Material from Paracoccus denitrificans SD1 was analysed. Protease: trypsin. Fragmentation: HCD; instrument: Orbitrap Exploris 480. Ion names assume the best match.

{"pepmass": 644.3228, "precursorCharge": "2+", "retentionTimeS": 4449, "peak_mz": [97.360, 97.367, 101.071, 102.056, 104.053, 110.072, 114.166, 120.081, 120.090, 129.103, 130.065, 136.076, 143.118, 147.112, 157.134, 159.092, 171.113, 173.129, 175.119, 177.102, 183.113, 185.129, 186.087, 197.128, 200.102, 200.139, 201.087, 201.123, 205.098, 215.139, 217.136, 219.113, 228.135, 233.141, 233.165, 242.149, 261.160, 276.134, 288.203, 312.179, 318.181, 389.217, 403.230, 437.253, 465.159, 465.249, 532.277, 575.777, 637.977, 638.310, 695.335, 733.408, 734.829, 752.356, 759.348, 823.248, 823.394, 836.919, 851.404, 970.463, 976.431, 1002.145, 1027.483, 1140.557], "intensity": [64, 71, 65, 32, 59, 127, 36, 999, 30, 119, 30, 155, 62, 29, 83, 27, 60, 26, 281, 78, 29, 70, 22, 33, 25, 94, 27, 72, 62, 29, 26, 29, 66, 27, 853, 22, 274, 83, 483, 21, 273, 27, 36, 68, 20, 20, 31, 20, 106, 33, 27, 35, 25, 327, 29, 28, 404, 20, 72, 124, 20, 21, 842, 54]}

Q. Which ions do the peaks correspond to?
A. 175.119 [y1], 288.203 [y2], 403.230 [y3], 532.277 [y4], 695.335 [y5], 752.356 [y6], 823.394 [y7], 970.463 [y8], 1027.483 [y9], 261.160 [b2], 318.181 [b3], 465.249 [b4], 233.165 [a2], 437.253 [a4], 143.118 [LG-CO internal], 171.113 [LG internal], 177.102 [GF-CO internal], 205.098 [GF internal], 219.113 [FA internal], 276.134 [GFA internal], 389.217 [LGFA internal], 465.159 [GYED internal], 102.056 [E immonium], 120.081 [F immonium], 136.076 [Y immonium]

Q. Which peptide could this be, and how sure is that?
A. FLGFAGYEDIR (prob. 99%)

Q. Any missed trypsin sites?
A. None were missed.

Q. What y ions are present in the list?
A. y1, y2, y3, y4, y5, y6, y7, y8 and y9.

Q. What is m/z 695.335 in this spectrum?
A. m/z 695.335: y5, the last 5 residues (YEDIR), charge 1+.

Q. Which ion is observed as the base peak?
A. The peak at m/z 120.081 is the ion F immonium, which here means the immonium ion of phenylalanine.